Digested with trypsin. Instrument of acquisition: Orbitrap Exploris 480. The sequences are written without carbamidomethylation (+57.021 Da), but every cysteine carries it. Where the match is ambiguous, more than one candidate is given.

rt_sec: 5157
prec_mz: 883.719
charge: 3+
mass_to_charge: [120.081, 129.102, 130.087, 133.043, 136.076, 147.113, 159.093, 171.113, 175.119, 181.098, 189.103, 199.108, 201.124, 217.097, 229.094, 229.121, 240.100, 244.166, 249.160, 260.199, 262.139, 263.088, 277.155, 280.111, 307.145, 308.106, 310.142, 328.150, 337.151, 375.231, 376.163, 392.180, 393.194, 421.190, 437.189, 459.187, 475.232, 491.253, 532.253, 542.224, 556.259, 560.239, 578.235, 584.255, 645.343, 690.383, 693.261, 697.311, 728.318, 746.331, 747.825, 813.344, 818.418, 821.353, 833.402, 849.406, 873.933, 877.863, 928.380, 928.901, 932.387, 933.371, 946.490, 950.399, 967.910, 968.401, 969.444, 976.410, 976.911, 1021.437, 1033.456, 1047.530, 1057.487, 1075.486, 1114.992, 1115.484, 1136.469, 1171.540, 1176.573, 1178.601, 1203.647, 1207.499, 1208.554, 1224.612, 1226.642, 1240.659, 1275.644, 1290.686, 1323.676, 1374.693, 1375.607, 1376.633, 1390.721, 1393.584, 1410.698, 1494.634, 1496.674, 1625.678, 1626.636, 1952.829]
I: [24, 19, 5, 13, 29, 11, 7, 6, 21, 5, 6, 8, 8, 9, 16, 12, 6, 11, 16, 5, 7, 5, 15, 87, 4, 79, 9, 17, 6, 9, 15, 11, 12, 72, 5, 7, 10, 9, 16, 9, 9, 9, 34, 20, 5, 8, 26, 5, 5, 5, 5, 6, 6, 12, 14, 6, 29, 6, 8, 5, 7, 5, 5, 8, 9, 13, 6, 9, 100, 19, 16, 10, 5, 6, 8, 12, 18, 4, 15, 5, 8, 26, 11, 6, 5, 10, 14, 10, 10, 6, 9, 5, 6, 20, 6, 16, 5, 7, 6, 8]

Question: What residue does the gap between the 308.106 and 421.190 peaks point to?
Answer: Measured gap 113.084 versus residue mass 113.084: a match to leucine or isoleucine (L/I).

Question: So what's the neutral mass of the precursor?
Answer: From (m/z − 1.00728) × 3 we get 2648.135 Da.

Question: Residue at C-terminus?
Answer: The residue is arginine (R).

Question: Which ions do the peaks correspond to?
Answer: y1 (175.119) | y4 (578.235) | y5 (693.261) | y6 (821.353) | y7 (950.399) | y8 (1021.437) | y9 (1136.469) | y10 (1207.499) | y11 (1393.584) | y12 (1494.634) | y12(2+) (747.825) | y13 (1625.678) | y13(2+) (813.344) | y14(2+) (877.863) | y15(2+) (928.380) | y16 (1952.829) | y16(2+) (976.911) | y17(2+) (1033.456) | y18(2+) (1114.992) | y19(2+) (1171.540) | b2 (308.106) | b3 (421.190) | b4 (584.255) | y7-H2O (932.387) | y7-NH3 (933.371) | y16-H2O(2+) (967.910) | y16-NH3(2+) (968.401) | a1 (133.043) | a2 (280.111) | a3 (393.194) | a4 (556.259) | int(PT-CO) (171.113) | int(PT-H2O) (181.098) | int(PT) (199.108) | int(IY-CO) (249.160) | int(IY) (277.155) | int(PTE-H2O) (310.142) | int(PTE) (328.150) | int(PTEMT) (560.239) | Imm-F (120.081) | Imm-Y (136.076) | Imm-W (159.093) | y18(2+) isotope (1115.484)

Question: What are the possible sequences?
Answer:
* CFIYIPTEMTWADAEKN[Deamidated]CQDR (prob. 0.98)

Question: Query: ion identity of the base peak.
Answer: m/z: 976.911 | Ion: y16(2+) | Description: the last 16 residues (PTEMTWADAEKNCQDR), charge 2+

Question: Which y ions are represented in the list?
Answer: y1, y4, y5, y6, y7, y8, y9, y10, y11, y12, y13, y14, y15, y16, y17, y18 and y19.